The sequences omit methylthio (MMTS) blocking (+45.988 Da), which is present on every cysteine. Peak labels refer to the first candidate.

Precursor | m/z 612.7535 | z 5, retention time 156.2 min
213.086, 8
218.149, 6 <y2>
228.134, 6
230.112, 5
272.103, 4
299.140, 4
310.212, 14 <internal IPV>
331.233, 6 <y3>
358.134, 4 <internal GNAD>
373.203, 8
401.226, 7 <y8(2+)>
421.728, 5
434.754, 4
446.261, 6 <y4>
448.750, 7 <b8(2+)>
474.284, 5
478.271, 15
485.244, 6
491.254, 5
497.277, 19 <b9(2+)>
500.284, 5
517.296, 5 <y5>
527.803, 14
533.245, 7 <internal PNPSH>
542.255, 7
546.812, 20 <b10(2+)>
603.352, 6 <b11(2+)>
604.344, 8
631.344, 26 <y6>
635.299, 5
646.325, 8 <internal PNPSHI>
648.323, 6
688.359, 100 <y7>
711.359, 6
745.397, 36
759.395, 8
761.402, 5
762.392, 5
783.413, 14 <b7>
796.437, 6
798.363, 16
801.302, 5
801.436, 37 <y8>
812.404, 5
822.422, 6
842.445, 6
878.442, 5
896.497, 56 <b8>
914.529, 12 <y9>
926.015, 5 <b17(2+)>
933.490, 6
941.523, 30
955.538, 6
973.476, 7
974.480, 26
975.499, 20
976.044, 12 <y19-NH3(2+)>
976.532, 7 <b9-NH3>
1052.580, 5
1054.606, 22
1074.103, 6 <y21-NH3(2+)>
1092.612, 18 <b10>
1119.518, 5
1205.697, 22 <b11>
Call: KAFHELGIPVIPNPSHIVPVLIGNADLAK
Confidence: high, 99%
Next best: none close
Mods: none; Calculated mass: 3058.7332 Da; Error: -0.7 ppm; Explained intensity: 55%

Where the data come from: Species of origin: Saccharomyces cerevisiae. Recorded for this sample: material: whole cell lysate, affinity pulldown eluate; medium: YPD; time: mid-exponential phase. Digest: trypsin. Instrument for these spectra: Q Exactive.